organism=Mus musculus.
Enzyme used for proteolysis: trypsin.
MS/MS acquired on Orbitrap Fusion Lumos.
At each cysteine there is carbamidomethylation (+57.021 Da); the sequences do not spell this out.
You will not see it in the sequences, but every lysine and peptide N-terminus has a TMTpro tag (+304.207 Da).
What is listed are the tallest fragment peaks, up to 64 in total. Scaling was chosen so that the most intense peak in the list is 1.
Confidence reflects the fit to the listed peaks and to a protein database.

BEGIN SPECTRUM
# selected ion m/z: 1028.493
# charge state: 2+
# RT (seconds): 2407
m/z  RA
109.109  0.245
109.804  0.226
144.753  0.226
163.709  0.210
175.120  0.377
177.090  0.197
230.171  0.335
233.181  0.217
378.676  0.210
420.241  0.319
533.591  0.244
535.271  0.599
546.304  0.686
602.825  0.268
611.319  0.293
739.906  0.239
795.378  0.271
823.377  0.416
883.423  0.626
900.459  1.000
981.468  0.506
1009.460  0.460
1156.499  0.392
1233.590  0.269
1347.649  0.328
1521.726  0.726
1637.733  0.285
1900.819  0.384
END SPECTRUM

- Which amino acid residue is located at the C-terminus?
  Arginine, written R.

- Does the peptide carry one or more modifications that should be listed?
  No, there is none to report.

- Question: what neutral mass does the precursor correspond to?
  2054.971 Da, i.e. (m/z − 1.00728) × 2.

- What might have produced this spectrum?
  DDSSGGWFPQEGGGISR, confident

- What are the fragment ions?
  - 175.120: y1
- 546.304: y6
- 900.459: y9
- 1233.590: y11
- 1347.649: y13
- 1521.726: y15
- 420.241: b1
- 535.271: b2
- 823.377: b6
- 1009.460: b7
- 883.423: y9-NH3
- 981.468: a7